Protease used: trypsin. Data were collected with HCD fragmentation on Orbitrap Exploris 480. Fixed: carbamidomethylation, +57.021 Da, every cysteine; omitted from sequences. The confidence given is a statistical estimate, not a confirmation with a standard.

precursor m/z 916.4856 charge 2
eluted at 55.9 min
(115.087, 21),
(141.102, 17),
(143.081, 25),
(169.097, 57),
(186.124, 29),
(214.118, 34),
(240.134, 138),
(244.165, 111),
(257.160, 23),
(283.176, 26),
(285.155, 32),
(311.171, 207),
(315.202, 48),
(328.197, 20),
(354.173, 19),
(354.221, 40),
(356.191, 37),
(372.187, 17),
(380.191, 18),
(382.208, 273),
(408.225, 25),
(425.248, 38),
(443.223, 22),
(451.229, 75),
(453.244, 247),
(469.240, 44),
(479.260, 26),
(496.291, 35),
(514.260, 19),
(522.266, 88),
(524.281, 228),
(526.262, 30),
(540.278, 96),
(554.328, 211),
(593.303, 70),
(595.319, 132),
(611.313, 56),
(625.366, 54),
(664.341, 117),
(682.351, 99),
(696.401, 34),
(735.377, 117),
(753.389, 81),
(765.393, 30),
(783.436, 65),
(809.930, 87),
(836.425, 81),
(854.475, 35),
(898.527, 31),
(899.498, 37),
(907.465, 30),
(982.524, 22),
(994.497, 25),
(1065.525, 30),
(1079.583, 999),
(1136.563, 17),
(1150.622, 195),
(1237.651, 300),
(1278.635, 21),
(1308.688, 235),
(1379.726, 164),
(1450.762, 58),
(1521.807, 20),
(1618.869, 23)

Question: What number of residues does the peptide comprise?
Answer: Length: 22 residues.

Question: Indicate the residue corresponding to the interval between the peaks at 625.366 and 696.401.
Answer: The interval measures 71.035 and matches alanine (A), residue mass 71.037.

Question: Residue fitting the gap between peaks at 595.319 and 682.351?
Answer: Taking the difference yields 87.032, in agreement with serine (S), residue mass 87.032.

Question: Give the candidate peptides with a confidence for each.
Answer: AAAPAAAASAPQASAAPAAAPK
ID confidence: 0.99
Also possible: none

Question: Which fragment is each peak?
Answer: [(1079.583, "y12"), (1237.651, "y14"), (382.208, "b5"), (453.244, "b6"), (1308.688, "y15"), (524.281, "b7"), (554.328, "y6"), (311.171, "b4"), (1150.622, "y13"), (1379.726, "y16"), (240.134, "internal AAP"), (595.319, "b8"), (735.377, "b10-H2O"), (664.341, "b9-H2O"), (244.165, "y2"), (682.351, "b9"), (809.930, "y19++"), (753.389, "b10"), (783.436, "y9"), (1450.762, "y17"), (169.097, "internal AP"), (625.366, "y7"), (315.202, "y3"), (469.240, "internal PAAAAS"), (425.248, "a6"), (854.475, "y10"), (496.291, "a7"), (214.118, "b3"), (696.401, "y8"), (285.155, "internal AAAA"), (526.262, "internal PQASAA"), (186.124, "a3"), (283.176, "a4"), (408.225, "internal PAAAP"), (143.081, "b2"), (982.524, "y11"), (1278.635, "b16"), (115.087, "a2"), (1521.807, "y18"), (1136.563, "b14"), (141.102, "internal AP-CO")]

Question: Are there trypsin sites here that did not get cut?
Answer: No.

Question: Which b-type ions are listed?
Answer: b2, b3, b4, b5, b6, b7, b8, b9, b10, b14 and b16.

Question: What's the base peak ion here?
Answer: The ion at m/z 1079.583 is y12, corresponding to the last 12 residues (PQASAAPAAAPK), charge 1+.

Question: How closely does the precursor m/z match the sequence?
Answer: Error in ppm: -1.2 (calculated m/z 916.4867).